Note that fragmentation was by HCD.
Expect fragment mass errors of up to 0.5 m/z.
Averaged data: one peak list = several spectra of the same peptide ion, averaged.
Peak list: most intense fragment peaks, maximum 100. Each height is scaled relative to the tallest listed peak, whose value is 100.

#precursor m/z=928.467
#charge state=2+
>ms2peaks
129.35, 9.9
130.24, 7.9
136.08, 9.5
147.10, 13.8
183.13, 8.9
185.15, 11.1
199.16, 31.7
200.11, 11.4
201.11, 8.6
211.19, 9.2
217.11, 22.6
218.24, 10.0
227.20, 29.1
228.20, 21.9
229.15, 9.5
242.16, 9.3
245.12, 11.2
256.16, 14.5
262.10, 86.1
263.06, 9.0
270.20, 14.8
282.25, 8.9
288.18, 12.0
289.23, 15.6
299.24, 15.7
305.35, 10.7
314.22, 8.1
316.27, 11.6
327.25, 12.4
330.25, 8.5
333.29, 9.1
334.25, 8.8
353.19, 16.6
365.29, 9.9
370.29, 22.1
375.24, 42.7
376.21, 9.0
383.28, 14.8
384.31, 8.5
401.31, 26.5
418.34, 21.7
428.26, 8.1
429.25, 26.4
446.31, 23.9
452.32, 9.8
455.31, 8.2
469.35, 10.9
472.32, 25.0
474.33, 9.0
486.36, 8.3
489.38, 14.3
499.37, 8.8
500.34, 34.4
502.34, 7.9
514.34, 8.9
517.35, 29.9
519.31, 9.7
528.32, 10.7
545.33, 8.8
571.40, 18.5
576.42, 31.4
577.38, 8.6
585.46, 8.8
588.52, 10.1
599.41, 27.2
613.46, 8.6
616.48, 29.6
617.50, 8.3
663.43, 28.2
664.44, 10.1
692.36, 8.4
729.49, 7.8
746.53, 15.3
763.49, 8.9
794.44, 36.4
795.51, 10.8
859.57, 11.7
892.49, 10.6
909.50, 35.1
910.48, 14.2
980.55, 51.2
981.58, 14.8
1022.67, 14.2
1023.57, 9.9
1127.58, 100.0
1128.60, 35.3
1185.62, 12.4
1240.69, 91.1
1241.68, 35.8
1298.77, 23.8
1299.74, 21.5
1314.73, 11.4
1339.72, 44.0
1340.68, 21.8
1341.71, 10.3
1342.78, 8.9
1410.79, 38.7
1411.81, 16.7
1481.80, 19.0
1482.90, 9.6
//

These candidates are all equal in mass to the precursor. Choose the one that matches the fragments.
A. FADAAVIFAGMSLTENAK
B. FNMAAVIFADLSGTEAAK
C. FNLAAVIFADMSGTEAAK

FNLAAVIFADMSGTEAAK, option C. Matched b and y ions stand at 3 for A, 9 for B and 22 for C.

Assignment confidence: high, 99%
Peak annotations: 147.10 y_1+; 218.24 y_2+; 245.12 b_2-NH3+; 262.10 b_2+; 289.23 y_3+; 375.24 b_3+; 376.21 b_3+ isotope; 401.31 y_4-NH3+; 418.34 y_4+; 428.26 b_4-H2O+; 429.25 b_4-NH3+; 446.31 b_4+; 455.31 y_9++; 489.38 a_5+; 499.37 b_5-H2O+; 500.34 b_5-NH3+; 502.34 y_5-NH3+; 517.35 b_5+; 519.31 y_5+; 576.42 y_6+; 577.38 y_6+ isotope; 588.52 a_6+; 599.41 b_6-NH3+; 616.48 b_6+; 617.50 b_6+ isotope; 663.43 y_7+; 664.44 y_7+ isotope; 729.49 b_7+; 794.44 y_8+; 795.51 y_8+ isotope; 859.57 b_8-NH3+; 892.49 y_9-NH3+; 909.50 y_9+; 910.48 y_9+ isotope; 980.55 y_10+; 981.58 y_10+ isotope; 1127.58 y_11+; 1128.60 y_11+ isotope; 1240.69 y_12+; 1241.68 y_12+ isotope; 1339.72 y_13+; 1340.68 y_13+ isotope; 1410.79 y_14+; 1411.81 y_14+ isotope; 1481.80 y_15+; 1482.90 y_15+ isotope